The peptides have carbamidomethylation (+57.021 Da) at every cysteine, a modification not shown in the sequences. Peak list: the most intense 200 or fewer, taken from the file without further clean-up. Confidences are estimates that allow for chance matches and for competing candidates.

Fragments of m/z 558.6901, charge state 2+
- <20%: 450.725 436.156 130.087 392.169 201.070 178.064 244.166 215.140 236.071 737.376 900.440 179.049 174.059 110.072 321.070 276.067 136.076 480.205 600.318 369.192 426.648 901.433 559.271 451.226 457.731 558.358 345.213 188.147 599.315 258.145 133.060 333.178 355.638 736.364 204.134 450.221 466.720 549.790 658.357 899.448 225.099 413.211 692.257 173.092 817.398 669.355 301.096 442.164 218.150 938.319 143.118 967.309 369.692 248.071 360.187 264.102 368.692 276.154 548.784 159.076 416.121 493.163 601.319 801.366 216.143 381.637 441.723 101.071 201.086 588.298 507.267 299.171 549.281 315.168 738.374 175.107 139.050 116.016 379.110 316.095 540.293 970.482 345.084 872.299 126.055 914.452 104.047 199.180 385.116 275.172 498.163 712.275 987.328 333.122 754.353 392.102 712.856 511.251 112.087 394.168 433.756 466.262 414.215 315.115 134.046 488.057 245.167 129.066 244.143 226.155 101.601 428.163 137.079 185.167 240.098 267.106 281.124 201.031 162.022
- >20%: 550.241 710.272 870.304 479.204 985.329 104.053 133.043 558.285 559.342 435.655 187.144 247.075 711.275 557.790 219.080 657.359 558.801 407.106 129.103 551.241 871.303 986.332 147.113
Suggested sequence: MDCCASRGC
Confidence in the match: high, 99%
Next best: none close
Mods: only the fixed ones; Chemical formula: C38H65N15O16S4; Protein match: Keratin-associated protein 3-3 (KRTAP3-3, Q9BYR6); Taxon: Homo sapiens; Observed mass: 1115.366 Da; Order taken from the database: none
Peak assignments: y1+ +C = 179.049, y2+ +G = 236.071, y3+ +R = 392.169, y4+ +S = 479.204, y5+ +A = 550.241, y6+ +C = 710.272, y6++ = 355.638, y7+ +C = 870.304, y7++ = 435.655, y8+ +D = 985.329, y8++ = 493.163, b2+ +MD = 247.075, b3+ +C = 407.106, y6-H2O+ = 692.257, y7-H2O++ = 426.648, a2+ = 219.080, a3+ = 379.110, int(AS) = 159.076, int(DC-CO) = 248.071, int(DC) = 276.067, int(CC) = 321.070, imm. M = 104.053, imm. R-NH3 = 112.087, imm. C(cam) = 133.043, imm. C(cam) isotope = 134.046, y7++ isotope = 436.156, y4+ isotope = 480.205, y5+ isotope = 551.241, y6+ isotope = 711.275, y6+ 2nd isotope = 712.275, y7+ isotope = 871.303, y7+ 2nd isotope = 872.299, y8+ isotope = 986.332, y8+ 2nd isotope = 987.328

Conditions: The sample comes from Homo sapiens. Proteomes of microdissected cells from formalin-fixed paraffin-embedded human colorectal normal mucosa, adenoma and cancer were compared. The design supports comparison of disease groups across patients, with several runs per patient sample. Experimental condition: material: colorectal tissue, microdissected cells (FFPE); clinical group: cancer. Fragmentation: HCD.